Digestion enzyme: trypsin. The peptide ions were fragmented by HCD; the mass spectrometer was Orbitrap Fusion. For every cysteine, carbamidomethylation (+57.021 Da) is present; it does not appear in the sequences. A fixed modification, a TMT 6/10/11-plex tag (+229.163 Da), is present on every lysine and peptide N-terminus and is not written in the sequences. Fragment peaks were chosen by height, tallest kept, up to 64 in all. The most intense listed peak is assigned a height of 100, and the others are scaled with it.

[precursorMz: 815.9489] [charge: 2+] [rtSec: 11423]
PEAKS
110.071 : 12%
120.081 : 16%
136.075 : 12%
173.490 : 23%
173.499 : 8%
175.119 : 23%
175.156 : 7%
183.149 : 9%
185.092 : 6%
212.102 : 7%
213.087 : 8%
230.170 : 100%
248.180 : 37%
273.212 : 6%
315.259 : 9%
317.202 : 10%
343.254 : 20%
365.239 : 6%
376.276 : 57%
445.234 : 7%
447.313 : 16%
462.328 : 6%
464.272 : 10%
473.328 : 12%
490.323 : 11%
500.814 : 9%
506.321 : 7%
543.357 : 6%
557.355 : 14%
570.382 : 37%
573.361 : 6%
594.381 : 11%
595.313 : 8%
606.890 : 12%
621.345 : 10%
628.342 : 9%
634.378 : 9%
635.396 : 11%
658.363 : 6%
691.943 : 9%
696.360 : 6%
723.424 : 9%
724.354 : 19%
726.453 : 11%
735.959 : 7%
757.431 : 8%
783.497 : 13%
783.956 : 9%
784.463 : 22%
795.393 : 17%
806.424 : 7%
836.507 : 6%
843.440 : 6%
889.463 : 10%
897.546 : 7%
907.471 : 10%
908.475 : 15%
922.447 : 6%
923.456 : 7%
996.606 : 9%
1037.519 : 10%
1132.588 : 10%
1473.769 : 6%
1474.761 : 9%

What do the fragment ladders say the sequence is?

The neutral mass of the precursor (m/z 815.9489, 2+) is 1629.883 Da.

y-ion series, C-terminus onward, starting at 19.018 (water plus a proton):
y1 376.276: +357.258 = K(+229.16)
y2 447.313: +71.037 = A
y3 594.381: +147.068 = F
y4 723.424: +129.043 = E
y5 836.507: +113.083 = L/I
Last y -> MH+ (whole peptide): 794.38 = an open gap

b series, N-terminal residue first, counted from a proton (1.007):
b1 317.202: +316.195 = S with the terminal +229.16
b2 464.272: +147.070 = F
b3 595.313: +131.041 = M
b4 724.354: +129.041 = E
b5 795.393: +71.039 = A
b6 908.475: +113.082 = L/I
b7 1037.519: +129.044 = E
Mass difference, last b ion to MH+ minus H2O: 575.36 = an open gap

We match the spectrum to SFMEAIEFAK, calculated mass 1629.884 Da. The mass differences alone cannot distinguish L from I.

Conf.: high, 99%
Explained peaks: 120.081 immonium F, 230.170 whole tag, 317.202 b1+, 376.276 y1+, 447.313 y2+, 464.272 b2+, 594.381 y3+, 595.313 b3+, 696.360 a4+, 723.424 y4+, 724.354 b4+, 795.393 b5+, 836.507 y5+, 908.475 b6+, 1037.519 b7+